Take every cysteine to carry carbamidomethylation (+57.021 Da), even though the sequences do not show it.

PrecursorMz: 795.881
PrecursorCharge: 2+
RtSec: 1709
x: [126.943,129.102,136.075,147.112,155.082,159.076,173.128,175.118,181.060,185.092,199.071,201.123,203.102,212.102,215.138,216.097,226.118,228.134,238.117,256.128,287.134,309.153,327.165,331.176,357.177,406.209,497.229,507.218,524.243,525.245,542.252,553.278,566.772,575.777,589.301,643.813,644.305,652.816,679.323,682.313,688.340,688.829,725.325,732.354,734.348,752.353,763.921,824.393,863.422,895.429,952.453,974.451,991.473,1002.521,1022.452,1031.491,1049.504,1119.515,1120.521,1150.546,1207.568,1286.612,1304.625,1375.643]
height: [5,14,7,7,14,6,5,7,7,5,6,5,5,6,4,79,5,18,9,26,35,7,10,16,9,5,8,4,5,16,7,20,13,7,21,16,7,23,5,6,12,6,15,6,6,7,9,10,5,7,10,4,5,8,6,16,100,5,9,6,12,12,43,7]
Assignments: y1+ = 147.112, y3+ = 406.209, y4+ = 553.278, y6+ = 725.325, y7+ = 824.393, y8+ = 895.429, y9+ = 952.453, y10+ = 1049.504, y11+ = 1150.546, y11++ = 575.777, y12+ = 1207.568, y13+ = 1304.625, y13++ = 652.816, y14+ = 1375.643, y14++ = 688.340, y15++ = 752.353, b2+ = 216.097, b3+ = 287.134, b6+ = 542.252, y1-H2O+ = 129.102, y2-H2O+ = 331.176, y10-H2O+ = 1031.491, y11-H2O++ = 566.772, y13-H2O+ = 1286.612, y13-H2O++ = 643.813, y13-NH3++ = 644.305, y14-H2O++ = 679.323, b2-NH3+ = 199.071, b6-H2O+ = 524.243, int. PG = 155.082, int. GT = 159.076, int. APG = 226.118, int. GAV = 228.134, int. PGT-H2O = 238.117, int. PGT = 256.128, int. APGT = 327.165
Match: SQAPGTPGAVGDFGW[+15.9949]K (likely, 75%)
Measured neutral mass: 1589.747 Da

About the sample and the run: Proteolysis was carried out with trypsin. MS2 fragmentation method: HCD.